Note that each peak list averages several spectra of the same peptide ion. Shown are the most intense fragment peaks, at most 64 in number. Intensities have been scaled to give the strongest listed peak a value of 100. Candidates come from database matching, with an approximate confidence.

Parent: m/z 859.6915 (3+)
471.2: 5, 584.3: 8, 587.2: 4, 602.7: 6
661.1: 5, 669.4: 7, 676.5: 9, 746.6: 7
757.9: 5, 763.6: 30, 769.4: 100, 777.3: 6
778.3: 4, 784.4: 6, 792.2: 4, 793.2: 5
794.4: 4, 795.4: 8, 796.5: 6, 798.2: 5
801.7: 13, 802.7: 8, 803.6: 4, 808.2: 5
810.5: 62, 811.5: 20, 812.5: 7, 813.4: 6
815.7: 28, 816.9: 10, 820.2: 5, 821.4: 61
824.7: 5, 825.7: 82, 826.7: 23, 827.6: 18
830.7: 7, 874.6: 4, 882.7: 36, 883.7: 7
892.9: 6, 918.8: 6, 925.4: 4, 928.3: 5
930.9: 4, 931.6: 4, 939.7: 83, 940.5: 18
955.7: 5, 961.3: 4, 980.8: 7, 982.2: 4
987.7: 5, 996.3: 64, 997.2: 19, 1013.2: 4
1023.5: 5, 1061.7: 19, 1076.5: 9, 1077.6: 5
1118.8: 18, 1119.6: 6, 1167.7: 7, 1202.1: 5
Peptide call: S(+79.97)SSNMINNPSNFKYEDNSSSFK
Conf.: doubtful
Alternatives: SSS(+79.97)NMINNPSNFKYEDNSSSFK - doubtful; SS(+79.97)SNMINNPSNFKYEDNSSSFK - doubtful
Ion assignments (top candidate):
587.2  b5
669.4  y6
676.5  y11^2
825.7  y14^2
882.7  y15^2
928.3  b8
939.7  y16^2
996.3  y17^2
1061.7  y18^2
1076.5  y9
1077.6  y9+i
1118.8  y19^2

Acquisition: Source species: Plasmodium falciparum. For these spectra the fragmentation method was CID. The fragment scans are low resolution (about ±0.5 m/z).